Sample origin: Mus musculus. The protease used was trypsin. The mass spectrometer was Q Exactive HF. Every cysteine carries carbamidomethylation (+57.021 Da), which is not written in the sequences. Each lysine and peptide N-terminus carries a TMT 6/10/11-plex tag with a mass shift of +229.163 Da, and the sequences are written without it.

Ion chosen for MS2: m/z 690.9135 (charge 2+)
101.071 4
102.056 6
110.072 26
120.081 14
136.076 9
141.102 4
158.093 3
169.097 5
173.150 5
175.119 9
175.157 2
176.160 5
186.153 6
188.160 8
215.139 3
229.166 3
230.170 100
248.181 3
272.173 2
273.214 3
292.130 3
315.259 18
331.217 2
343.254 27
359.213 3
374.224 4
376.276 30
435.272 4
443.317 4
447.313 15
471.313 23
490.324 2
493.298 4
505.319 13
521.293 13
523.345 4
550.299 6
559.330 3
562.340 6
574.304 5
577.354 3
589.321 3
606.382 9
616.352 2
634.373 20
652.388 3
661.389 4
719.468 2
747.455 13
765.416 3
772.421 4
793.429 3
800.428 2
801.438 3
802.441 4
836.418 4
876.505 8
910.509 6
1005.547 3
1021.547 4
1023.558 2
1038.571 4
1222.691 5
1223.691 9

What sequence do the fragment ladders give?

Precursor record: m/z 690.9135 | charge 2+ | neutral mass 1379.812 Da.

The y-ion series, read from the C-terminus, with a start of 19.018 (water plus a proton):
y1 376.276: +357.258 = K(+229.16)
y2 505.319: +129.043 = E
y ion 910.509: +405.190 = a gap, not read here
y ion 1038.571: +128.062 = Q
Gap from the last y ion to MH+: 342.25 = L/I with the terminal +229.16

Start at 1.007 (a proton) and follow the b series from the N-terminus:
b1 343.254: +342.247 = L/I with the terminal +229.16
b2 471.313: +128.059 = Q
b3 634.373: +163.060 = Y
b4 747.455: +113.082 = L/I
b5 876.505: +129.050 = E
b6 1005.547: +129.042 = E
Last b ion to whole peptide (MH+, less water): 357.26 = K(+229.16)

The peptide matched here is LQYLEEK; its mass is calculated as 1379.807 Da. The masses do not tell L from I, so that choice is not read from the ladders.

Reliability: 99%
Identified fragments: 376.276 -> y1; 505.319 -> y2; 374.224 -> y4(2+); 910.509 -> y5; 1038.571 -> y6; 343.254 -> b1; 471.313 -> b2; 634.373 -> b3; 747.455 -> b4; 876.505 -> b5; 1005.547 -> b6; 616.352 -> y3-18; 1021.547 -> y6-17; 315.259 -> a1; 443.317 -> a2; 606.382 -> a3; 719.468 -> a4; 101.071 -> imm Q; 102.056 -> imm E; 136.076 -> imm Y; 230.170 -> intact tag